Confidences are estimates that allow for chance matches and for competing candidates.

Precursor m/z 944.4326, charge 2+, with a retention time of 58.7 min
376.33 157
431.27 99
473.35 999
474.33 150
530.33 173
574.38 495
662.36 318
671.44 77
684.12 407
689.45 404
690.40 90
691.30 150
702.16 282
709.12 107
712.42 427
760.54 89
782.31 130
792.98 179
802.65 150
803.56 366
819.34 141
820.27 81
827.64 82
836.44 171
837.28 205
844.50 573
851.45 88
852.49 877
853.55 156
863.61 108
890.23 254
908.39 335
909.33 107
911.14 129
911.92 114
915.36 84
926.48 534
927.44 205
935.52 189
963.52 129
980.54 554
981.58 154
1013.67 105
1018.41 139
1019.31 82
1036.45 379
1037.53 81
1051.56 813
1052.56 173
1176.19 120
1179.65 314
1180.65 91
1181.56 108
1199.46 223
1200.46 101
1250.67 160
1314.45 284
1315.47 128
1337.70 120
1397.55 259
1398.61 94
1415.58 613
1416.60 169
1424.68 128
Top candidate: TDSC(+57.02)SSAQAQYDTPK(+229.16)
Reliability: 99%
Mass error: -0.7 ppm; Bond coverage: 13 of 14; Observed mass: 1886.851 Da; Order not fixed by the main ion series: T1-D2
Ions assigned:
376.33 157 y1
431.27 99 unassigned
473.35 999 y2
474.33 150 y2 isotope
530.33 173 unassigned
574.38 495 y3
662.36 318 unassigned
671.44 77 y4-H2O
684.12 407 unassigned
689.45 404 y4
690.40 90 y4 isotope
691.30 150 b7-H2O
702.16 282 unassigned
709.12 107 b7
712.42 427 unassigned
760.54 89 unassigned
782.31 130 unassigned
792.98 179 y12^2
802.65 150 unassigned
803.56 366 unassigned
819.34 141 b8-H2O
820.27 81 unassigned
827.64 82 unassigned
836.44 171 y13^2
837.28 205 b8
844.50 573 unassigned
851.45 88 unassigned
852.49 877 y5
853.55 156 y5 isotope
863.61 108 unassigned
890.23 254 unassigned
908.39 335 b9
909.33 107 b9 isotope
911.14 129 unassigned
911.92 114 unassigned
915.36 84 unassigned
926.48 534 unassigned
927.44 205 unassigned
935.52 189 p-H2O^2
963.52 129 y6-NH3
980.54 554 y6
981.58 154 y6 isotope
1013.67 105 unassigned
1018.41 139 b10-H2O
1019.31 82 b10-H2O isotope
1036.45 379 b10
1037.53 81 b10 isotope
1051.56 813 y7
1052.56 173 y7 isotope
1176.19 120 unassigned
1179.65 314 y8
1180.65 91 y8 isotope
1181.56 108 b11-H2O
1199.46 223 b11
1200.46 101 b11 isotope
1250.67 160 y9
1314.45 284 b12
1315.47 128 b12 isotope
1337.70 120 y10
1397.55 259 b13-H2O
1398.61 94 b13-H2O isotope
1415.58 613 b13
1416.60 169 b13 isotope
1424.68 128 y11

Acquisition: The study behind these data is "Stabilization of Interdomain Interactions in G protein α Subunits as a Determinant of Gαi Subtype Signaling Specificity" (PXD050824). Biological source: Homo sapiens. For digestion, trypsin was used. MS/MS on Orbitrap Fusion, fragmentation by CID. MS2 resolution: low (0.5 m/z tolerance).